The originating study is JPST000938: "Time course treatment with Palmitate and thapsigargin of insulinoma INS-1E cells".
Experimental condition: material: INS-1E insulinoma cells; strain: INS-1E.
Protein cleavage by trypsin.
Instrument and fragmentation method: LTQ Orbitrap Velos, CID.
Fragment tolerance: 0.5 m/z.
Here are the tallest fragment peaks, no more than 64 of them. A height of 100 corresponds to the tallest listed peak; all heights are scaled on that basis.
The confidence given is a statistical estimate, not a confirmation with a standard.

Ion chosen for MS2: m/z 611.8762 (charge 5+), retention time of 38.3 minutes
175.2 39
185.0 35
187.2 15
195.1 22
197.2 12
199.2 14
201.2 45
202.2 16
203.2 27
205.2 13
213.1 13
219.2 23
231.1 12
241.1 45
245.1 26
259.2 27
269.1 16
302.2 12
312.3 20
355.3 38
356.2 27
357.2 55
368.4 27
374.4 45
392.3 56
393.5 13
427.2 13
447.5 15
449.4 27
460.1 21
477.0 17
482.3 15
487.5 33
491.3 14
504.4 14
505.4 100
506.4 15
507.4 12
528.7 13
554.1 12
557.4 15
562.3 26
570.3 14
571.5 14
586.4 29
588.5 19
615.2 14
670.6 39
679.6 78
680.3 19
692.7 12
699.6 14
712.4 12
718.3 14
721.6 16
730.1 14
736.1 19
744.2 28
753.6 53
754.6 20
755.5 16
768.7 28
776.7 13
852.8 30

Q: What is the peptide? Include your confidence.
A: [+304.2054]-SLTM[+15.9949]VEDNDDEEEDGDELLHHHR, probability 0.99

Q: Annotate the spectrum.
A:
y1: 175.2
y2: 312.3
b1: 392.3
y3: 449.4
b2-H2O: 487.5
b2: 505.4
b2 13C: 506.4
y4: 586.4
b3-H2O: 588.5
y11²⁺: 679.6
y5: 699.6
y12²⁺: 744.2
b4: 753.6
b4 13C: 754.6
b5: 852.8